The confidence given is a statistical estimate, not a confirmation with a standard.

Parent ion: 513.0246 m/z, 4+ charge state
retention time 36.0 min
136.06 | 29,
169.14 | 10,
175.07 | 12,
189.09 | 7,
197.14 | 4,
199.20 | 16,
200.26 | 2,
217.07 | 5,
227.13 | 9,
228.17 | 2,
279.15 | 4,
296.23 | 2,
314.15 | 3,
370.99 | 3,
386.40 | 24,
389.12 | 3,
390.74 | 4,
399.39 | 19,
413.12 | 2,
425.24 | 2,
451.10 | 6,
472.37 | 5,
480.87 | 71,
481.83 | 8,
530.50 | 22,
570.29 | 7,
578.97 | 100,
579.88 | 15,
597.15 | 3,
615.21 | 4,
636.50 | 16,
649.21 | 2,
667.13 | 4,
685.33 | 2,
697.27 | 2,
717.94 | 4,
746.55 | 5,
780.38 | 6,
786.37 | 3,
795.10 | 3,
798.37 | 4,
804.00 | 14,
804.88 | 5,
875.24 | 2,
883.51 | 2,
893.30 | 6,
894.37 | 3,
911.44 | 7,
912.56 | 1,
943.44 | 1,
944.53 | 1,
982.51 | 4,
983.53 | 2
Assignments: [(175.07, "y1+"), (399.39, "y7++"), (480.87, "y8++"), (530.50, "y9++"), (578.97, "y10++"), (386.40, "y10+++"), (636.50, "y11++"), (717.94, "y12++"), (746.55, "y13++"), (804.00, "y14++"), (227.13, "b2+"), (314.15, "b3+"), (615.21, "b6+"), (893.30, "b8+"), (780.38, "y7-NH3+"), (425.24, "b4-H2O+"), (597.15, "b6-H2O+"), (875.24, "b8-H2O+"), (199.20, "a2+"), (136.06, "imm(Y)"), (894.37, "b8+ isotope")]
Ranking:
* LLSEN[Deamidated]GYDPVYGARPLKR (probable)
Modified residues: deamidation on N5; Elemental formula: C92H145N25O28; Share of listed intensity explained: 74%; Measured neutral mass: 2048.069 Da; Stretches of unproven order: G12-K17

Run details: The peptides come from proteins digested with trypsin. Spectra were acquired by HCD fragmentation; the instrument was Orbitrap Fusion. The fragment scans are low resolution (about ±0.5 m/z).